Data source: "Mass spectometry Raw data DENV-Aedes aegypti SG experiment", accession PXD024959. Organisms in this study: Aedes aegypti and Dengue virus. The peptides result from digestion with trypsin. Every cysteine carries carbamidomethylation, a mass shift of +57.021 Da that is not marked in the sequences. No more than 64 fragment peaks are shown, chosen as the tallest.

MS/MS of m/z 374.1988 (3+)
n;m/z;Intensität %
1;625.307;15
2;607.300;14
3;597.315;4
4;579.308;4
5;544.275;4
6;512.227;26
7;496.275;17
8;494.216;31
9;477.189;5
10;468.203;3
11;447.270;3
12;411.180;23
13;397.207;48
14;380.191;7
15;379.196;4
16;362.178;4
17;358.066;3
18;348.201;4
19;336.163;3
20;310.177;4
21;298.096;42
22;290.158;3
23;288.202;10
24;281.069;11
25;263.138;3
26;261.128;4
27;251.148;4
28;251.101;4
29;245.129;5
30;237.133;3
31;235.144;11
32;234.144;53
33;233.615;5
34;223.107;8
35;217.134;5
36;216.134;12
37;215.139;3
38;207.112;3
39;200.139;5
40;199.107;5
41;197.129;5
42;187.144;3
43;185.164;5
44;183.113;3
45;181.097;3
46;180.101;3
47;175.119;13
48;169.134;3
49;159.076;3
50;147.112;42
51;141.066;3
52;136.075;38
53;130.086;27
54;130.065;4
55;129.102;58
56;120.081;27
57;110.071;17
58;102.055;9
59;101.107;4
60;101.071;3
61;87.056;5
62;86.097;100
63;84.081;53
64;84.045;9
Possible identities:
- CHLTLVYSK 0.99
Modified residues: only the fixed ones; Elemental formula: C50H81N13O14S; Mass error: -0.1 ppm; Intensity explained: 78%; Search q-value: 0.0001; Observed mass: 1119.575 Da; Stretches of unproven order: C1-H2
Fragment ions: L/I immonium at 86.097, y1-H2O+ at 129.102, K-NH3 immonium at 84.081, y2+ at 234.144, y3+ at 397.207, y1+ at 147.112, b2+ at 298.096, Y immonium at 136.075, b4-H2O+ at 494.216, y1-NH3+ at 130.086, b4+ at 512.227, b3+ at 411.180, y4+ at 496.275, H immonium at 110.071, b5+ at 625.307, b5-H2O+ at 607.300, y2-H2O+ at 216.134, internal-VY-CO at 235.144, internal-YS-CO at 223.107, y3++ at 199.107, internal-LT-H2O at 197.129, internal-YS at 251.101, K immonium at 101.107, y3-H2O+ at 379.196, a5+ at 597.315, internal-HL at 251.148, internal-LT at 215.139, internal-LT-CO at 187.144, internal-VY at 263.138